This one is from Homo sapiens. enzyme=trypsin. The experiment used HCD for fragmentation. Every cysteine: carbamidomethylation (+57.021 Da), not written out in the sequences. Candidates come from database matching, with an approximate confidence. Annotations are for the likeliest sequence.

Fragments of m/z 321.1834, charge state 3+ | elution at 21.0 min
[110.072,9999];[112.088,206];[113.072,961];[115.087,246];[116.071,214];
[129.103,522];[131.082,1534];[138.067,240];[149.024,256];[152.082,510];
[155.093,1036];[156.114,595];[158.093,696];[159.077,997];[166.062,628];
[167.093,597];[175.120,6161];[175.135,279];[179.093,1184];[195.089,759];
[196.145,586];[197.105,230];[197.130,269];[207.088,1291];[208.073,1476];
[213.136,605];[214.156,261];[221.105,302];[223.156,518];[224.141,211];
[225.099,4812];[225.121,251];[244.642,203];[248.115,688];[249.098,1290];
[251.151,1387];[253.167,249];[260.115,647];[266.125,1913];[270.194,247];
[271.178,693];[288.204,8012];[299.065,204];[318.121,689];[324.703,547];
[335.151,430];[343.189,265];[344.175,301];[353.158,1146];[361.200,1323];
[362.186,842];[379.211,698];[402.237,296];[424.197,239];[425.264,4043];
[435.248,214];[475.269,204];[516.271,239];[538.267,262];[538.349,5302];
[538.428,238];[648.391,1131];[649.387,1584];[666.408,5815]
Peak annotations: imm. H = 110.07, imm. R-NH3 = 112.09, a2 = 131.08, y1-NH3 = 158.09, b2 = 159.08, y1 = 175.12, internal SH-CO = 197.11, internal SH-H2O = 207.09, y3++ = 213.14, internal LH-CO = 223.16, internal SH = 225.10, internal LH = 251.15, internal HQ = 266.13, y2-H2O = 270.19, y2-NH3 = 271.18, y2 = 288.20, internal SHQ-H2O = 335.15, internal SHQ = 353.16, internal HQL = 379.21, y6++ = 402.24, b4 = 424.20, y3 = 425.26, internal HQLH = 516.27, y4 = 538.35, y5-NH3 = 649.39, y5 = 666.41
Best candidate: ASHQLHLR [99%]
Molecular formula: C41H68N16O11
From protein: FERM domain-containing protein 1 (FRMD1, Q8N878)
Residues: 326-333
Species: Homo sapiens
Observed mass: 960.528 Da